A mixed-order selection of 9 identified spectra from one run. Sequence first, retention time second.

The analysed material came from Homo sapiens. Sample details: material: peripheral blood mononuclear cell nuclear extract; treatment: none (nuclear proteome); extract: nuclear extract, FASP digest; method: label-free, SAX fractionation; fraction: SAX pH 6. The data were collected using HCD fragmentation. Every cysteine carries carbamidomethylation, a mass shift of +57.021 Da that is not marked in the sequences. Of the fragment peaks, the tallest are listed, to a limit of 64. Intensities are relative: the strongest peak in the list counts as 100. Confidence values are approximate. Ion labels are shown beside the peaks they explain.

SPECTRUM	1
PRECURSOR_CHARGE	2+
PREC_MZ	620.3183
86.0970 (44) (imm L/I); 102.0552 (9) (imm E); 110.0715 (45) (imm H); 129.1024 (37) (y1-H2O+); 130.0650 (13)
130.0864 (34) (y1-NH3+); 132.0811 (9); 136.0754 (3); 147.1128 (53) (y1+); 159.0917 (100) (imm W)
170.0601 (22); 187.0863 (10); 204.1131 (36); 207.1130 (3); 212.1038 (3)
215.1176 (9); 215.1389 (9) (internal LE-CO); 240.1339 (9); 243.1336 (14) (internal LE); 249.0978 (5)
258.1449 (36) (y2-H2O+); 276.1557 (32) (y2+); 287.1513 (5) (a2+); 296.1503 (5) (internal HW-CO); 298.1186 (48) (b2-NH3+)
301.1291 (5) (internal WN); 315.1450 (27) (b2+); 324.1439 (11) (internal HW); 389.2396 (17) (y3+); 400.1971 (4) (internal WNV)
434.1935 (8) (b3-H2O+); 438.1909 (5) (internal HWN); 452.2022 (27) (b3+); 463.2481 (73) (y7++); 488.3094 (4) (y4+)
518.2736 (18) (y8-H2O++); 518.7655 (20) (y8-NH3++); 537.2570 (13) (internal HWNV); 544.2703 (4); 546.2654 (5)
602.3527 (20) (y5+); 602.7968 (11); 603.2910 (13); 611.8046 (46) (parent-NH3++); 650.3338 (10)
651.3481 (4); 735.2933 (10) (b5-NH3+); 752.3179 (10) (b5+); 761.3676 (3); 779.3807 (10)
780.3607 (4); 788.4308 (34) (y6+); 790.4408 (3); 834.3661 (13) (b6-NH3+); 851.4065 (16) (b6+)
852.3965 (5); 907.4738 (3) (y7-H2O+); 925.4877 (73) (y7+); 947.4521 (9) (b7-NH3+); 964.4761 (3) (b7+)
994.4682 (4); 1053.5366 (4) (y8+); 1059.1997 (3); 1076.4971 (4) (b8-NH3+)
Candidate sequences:
- WQHWNVLEK 0.99
RT: 99.3 min

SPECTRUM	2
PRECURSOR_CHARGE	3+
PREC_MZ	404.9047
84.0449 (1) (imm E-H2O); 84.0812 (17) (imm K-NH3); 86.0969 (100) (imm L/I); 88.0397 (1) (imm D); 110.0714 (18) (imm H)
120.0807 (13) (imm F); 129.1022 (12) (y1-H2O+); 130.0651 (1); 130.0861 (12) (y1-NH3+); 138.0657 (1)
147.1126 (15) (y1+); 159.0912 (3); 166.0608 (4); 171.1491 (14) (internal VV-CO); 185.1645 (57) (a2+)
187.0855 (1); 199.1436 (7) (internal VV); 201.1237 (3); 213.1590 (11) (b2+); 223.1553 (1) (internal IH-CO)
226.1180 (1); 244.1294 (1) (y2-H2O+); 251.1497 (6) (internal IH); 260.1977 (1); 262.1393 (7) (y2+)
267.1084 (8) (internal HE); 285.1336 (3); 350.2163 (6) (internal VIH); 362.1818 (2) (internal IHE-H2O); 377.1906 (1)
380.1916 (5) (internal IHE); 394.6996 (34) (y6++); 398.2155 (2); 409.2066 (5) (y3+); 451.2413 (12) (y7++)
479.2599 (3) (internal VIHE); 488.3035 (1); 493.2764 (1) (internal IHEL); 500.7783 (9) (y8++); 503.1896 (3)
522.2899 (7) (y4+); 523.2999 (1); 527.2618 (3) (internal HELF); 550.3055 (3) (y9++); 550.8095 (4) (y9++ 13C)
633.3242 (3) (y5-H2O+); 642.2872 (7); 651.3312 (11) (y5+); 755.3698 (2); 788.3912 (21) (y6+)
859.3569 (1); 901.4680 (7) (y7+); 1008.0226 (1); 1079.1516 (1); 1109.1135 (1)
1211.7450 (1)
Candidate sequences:
- LVVIHELFDK 0.99
RT: 144.8 min

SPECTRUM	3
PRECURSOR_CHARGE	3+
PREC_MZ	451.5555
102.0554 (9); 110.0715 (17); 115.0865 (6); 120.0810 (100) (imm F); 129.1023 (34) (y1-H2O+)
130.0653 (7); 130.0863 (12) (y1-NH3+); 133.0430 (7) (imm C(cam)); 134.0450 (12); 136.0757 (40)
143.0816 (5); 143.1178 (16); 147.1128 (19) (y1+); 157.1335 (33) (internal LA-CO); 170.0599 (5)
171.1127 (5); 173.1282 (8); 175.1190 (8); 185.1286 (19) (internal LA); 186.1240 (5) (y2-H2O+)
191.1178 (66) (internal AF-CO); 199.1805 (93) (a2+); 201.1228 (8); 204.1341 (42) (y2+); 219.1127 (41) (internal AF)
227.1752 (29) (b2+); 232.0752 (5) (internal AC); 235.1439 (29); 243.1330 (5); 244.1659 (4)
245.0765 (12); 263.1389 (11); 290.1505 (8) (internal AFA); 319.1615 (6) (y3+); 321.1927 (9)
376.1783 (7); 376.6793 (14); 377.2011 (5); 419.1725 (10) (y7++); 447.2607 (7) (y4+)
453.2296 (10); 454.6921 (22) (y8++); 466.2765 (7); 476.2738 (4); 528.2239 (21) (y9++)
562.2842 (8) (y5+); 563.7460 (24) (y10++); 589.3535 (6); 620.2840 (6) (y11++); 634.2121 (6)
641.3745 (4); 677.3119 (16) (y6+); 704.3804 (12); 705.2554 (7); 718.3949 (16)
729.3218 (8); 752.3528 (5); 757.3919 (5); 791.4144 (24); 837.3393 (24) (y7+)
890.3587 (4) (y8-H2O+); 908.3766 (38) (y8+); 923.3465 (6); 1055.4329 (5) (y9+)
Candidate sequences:
- LLAFACDDKDGK 0.99
RT: 60.3 min

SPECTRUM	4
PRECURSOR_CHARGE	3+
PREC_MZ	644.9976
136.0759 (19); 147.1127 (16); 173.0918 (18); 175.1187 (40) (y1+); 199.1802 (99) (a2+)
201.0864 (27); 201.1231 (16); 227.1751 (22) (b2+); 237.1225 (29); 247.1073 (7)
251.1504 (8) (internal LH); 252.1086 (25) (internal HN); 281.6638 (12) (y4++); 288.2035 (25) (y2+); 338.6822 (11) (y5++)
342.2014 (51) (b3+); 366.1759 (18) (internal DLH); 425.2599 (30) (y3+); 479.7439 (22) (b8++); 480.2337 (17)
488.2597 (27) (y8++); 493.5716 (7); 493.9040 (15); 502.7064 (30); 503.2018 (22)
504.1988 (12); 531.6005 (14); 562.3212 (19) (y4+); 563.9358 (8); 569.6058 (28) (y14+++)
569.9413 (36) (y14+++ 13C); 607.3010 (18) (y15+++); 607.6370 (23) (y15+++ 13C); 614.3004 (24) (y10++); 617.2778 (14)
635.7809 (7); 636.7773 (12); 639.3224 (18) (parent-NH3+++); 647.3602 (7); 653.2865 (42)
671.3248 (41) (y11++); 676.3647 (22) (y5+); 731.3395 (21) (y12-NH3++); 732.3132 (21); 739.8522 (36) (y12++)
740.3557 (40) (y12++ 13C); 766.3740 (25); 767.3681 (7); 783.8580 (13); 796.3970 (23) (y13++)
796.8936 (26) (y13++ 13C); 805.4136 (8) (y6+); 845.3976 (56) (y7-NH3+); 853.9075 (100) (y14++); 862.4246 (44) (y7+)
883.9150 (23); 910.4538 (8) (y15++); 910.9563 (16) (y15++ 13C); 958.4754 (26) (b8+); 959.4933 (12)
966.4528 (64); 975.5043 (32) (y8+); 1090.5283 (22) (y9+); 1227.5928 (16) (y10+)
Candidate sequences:
- LIDLHNHDLGENHHLR 0.99
RT: 53.7 min

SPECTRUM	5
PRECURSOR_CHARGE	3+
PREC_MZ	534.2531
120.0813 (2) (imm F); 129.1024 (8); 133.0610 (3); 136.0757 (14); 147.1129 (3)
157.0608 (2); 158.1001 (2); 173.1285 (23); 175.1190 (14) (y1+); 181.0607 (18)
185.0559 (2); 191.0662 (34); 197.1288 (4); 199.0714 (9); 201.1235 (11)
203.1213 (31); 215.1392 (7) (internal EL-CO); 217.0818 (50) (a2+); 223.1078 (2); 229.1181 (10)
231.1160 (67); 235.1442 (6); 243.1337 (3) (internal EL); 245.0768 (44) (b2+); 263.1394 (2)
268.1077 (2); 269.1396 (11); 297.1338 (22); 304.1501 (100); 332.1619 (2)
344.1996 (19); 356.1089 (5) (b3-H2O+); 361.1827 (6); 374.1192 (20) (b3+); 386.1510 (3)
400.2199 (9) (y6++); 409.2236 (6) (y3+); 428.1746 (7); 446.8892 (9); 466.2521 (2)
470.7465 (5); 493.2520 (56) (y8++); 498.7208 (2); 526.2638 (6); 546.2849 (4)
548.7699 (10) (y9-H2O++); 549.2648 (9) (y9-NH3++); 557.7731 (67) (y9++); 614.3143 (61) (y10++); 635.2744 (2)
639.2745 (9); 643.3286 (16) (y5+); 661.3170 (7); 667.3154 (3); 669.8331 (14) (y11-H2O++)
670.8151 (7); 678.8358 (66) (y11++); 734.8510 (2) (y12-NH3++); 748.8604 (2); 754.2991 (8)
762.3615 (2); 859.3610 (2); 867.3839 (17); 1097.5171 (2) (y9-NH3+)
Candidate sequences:
- DEELEGERPHSFR 0.90
RT: 38.7 min

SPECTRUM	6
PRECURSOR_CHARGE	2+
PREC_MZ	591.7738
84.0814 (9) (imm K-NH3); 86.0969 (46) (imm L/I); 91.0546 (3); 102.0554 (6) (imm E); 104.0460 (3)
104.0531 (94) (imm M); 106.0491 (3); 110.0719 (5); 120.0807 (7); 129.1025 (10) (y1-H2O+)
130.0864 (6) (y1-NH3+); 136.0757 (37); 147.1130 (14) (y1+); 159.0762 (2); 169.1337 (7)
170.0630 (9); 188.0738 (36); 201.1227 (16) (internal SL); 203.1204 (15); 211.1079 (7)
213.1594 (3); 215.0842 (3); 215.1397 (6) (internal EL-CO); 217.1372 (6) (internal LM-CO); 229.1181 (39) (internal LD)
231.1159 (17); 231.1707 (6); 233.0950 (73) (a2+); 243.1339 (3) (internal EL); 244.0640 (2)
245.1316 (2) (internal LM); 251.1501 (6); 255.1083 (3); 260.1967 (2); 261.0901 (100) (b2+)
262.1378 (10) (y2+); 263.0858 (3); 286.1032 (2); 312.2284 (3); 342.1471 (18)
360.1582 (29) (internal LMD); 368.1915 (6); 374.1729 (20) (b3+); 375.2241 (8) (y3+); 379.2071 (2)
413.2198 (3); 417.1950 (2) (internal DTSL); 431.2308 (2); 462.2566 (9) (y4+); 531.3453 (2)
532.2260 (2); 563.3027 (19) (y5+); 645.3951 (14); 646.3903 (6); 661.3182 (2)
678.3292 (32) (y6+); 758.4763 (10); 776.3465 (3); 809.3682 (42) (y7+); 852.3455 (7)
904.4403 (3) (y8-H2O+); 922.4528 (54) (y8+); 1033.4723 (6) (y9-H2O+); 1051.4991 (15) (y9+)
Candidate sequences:
- MELMDTSLDK 0.99
Further peaks fit a co-eluting peptide: LHQEDNDYINASLIK/3 at m/z 591.63, with b2+ 251.15, y2+ 260.20, b3+ 379.21, y5+ 531.35, y6+ 645.40, y7+ 758.48, b7+ 852.35
RT: 106.4 min

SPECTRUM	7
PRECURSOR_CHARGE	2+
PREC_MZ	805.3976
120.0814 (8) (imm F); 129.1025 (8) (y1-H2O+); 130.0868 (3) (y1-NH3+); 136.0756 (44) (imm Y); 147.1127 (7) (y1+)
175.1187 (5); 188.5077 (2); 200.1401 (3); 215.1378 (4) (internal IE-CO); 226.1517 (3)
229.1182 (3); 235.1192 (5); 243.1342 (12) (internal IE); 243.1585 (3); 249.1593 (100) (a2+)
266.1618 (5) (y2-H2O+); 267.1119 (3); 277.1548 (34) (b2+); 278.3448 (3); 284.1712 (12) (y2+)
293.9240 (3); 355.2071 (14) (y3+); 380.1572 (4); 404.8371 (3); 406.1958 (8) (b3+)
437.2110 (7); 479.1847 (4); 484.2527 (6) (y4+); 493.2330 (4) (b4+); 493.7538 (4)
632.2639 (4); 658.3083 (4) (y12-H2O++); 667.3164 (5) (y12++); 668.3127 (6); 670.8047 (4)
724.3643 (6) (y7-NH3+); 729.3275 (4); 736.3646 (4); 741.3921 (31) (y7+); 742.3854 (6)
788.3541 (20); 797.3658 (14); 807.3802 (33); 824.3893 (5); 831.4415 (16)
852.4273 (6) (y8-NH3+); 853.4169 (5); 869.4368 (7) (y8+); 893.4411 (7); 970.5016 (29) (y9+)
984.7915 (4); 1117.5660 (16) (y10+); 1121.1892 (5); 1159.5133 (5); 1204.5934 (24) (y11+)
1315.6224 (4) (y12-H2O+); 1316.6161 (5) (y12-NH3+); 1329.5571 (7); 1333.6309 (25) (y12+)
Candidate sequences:
- YIESFTQGSIEAHK 0.99
RT: 81.5 min

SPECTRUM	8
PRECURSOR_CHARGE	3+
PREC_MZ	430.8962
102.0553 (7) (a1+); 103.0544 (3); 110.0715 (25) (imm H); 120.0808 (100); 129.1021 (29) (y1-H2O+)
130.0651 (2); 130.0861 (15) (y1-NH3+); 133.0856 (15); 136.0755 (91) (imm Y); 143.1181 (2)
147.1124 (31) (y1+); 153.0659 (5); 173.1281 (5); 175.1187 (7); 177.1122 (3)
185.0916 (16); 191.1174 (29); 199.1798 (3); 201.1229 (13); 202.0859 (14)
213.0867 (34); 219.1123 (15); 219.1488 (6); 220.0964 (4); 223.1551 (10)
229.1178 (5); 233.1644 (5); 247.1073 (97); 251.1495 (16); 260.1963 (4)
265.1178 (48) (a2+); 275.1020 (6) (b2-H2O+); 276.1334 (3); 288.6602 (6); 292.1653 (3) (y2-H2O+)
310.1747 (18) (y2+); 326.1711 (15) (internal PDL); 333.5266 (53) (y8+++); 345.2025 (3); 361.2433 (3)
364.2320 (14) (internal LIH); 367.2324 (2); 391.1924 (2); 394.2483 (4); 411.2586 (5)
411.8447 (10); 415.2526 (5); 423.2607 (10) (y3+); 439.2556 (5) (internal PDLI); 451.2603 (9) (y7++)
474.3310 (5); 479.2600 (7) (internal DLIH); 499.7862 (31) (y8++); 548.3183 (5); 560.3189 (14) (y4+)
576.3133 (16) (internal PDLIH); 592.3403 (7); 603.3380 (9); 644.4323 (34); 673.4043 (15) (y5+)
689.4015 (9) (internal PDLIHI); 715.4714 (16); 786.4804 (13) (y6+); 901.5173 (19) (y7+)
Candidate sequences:
- EYPDLIHIYK 0.99
RT: 139.3 min

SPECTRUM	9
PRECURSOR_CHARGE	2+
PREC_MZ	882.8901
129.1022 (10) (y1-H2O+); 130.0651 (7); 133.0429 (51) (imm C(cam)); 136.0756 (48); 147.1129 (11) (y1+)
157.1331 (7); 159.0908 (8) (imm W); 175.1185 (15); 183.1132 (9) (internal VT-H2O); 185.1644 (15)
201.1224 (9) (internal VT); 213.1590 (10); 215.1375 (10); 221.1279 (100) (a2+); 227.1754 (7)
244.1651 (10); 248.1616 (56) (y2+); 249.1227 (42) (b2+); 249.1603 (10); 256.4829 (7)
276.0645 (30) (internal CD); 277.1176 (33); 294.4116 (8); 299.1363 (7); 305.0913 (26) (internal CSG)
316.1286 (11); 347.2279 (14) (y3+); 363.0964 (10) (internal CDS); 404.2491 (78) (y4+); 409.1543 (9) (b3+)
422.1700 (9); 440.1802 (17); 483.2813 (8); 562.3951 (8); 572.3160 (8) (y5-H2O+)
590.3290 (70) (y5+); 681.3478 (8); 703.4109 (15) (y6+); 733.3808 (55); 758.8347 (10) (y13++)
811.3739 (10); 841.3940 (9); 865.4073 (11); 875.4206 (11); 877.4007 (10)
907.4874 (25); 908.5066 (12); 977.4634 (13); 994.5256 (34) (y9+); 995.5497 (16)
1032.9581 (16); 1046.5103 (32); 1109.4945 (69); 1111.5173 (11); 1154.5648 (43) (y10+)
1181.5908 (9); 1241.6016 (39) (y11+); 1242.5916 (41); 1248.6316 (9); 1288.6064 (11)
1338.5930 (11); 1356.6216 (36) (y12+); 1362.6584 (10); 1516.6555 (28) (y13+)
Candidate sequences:
- TFCDSCSGFLWGVTK 0.99
RT: 190.7 min